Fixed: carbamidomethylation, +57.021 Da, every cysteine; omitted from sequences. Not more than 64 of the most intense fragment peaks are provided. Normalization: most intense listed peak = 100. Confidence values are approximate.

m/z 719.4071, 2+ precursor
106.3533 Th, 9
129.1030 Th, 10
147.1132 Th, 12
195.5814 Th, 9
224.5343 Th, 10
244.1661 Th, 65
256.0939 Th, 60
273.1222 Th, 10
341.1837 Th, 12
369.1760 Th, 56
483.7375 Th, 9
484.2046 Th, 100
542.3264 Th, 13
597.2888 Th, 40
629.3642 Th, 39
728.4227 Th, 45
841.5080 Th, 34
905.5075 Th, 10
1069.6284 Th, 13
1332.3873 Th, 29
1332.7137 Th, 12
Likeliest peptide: SN(-nh3)AIDLLVSGQLPK [70%]
Matched peaks: y1+ at 147.1132, y2+ at 244.1661, y5+ at 542.3264, y6+ at 629.3642, y7+ at 728.4227, y8+ at 841.5080, y10+ at 1069.6284, b3+ at 256.0939, b4+ at 369.1760, b5+ at 484.2046, b6+ at 597.2888, y1-H2O+ at 129.1030, a4+ at 341.1837, int SGQ at 273.1222

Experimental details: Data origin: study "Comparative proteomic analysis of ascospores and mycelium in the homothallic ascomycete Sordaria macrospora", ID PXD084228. Sampled organism(s): Sordaria macrospora. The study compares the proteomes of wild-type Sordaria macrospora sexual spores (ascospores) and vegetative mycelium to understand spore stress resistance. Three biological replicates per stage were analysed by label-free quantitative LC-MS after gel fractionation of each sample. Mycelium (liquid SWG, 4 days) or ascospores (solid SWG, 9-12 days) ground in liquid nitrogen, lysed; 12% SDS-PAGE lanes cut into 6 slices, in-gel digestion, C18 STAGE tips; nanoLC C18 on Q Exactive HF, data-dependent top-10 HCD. For digestion, trypsin was used. Acquisition details: instrument Q Exactive HF, fragmentation HCD.